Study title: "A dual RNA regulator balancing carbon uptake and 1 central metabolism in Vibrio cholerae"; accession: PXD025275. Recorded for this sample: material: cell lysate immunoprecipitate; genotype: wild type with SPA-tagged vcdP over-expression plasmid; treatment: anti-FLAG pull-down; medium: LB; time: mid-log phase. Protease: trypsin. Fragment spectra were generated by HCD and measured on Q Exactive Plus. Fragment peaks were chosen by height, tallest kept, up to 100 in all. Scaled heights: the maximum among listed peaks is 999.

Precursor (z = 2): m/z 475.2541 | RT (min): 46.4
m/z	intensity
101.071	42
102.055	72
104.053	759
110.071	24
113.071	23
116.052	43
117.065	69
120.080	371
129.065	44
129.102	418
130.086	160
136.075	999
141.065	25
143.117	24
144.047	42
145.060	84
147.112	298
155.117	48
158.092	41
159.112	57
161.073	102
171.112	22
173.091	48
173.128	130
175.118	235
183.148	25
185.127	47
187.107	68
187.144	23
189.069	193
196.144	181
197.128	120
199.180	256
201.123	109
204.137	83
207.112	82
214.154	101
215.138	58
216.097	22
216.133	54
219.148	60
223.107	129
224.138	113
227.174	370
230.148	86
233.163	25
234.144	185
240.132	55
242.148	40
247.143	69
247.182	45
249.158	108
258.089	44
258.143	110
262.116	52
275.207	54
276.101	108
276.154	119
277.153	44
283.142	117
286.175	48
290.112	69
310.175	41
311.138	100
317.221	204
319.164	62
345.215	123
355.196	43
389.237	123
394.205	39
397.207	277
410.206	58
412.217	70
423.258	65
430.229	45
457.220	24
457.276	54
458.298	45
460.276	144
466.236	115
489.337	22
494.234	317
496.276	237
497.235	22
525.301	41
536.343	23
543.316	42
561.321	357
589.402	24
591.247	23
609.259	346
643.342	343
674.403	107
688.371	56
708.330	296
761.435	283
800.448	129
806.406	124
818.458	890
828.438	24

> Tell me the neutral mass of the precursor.
The neutral mass is 948.494 Da, from (m/z − 1.00728) × 2.

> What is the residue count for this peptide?
9 amino acid residues.

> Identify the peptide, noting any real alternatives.
MGSLTALEK
How sure: 99%

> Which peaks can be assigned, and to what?
imm. E 102.06
imm. M 104.05
y1-18 129.10
y1-17 130.09
y1 147.11
a2 161.07
b2 189.07
b3-18 258.09
y2-18 258.14
b3 276.10
y2 276.15
LTA internal 286.18
y3 389.24
y4 460.28
y5-18 543.32
y5 561.32
y6 674.40
y7 761.44
y8-18 800.45
y8 818.46

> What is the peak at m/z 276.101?
That's b3 at m/z 276.101, in other words the first 3 residues (MGS), charge 1+.

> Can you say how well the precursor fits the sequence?
theoretical_mz=475.2548; error=-1.4 ppm.

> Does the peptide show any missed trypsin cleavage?
No, none.

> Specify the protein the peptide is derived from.
Efflux pump component MtrF (VC_0880, Q9KTM2), residues 276 to 284.